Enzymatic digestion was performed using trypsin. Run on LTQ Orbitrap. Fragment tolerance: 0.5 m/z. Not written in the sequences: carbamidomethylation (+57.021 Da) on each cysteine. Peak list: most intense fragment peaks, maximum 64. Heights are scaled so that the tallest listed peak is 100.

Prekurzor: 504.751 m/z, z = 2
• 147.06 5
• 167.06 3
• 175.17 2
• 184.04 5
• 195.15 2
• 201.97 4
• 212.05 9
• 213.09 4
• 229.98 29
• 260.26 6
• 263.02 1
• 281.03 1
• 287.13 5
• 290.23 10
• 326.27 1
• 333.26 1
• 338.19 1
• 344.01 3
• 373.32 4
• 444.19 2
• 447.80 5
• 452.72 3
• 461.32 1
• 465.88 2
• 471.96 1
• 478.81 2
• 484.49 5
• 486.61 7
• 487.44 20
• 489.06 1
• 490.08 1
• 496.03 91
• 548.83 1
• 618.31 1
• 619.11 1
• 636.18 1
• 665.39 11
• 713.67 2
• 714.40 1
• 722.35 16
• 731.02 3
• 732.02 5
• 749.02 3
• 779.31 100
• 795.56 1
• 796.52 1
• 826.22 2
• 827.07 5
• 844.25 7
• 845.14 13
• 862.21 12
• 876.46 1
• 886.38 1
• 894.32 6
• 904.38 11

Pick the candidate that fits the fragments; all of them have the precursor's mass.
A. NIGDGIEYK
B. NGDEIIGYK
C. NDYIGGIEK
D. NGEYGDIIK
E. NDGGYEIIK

Candidate E, NDGGYEIIK.

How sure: high
Peak labels:
ion	m/z
y1	147.06
a2	201.97
b2-18	212.05
b2	229.98
y2	260.26
b3	287.13
b4	344.01
y3	373.32
y8^2	447.80
prec-18^2	496.03
y5	665.39
y6	722.35
y7	779.31
b8-18	844.25
b8-17	845.14
b8	862.21
y8	894.32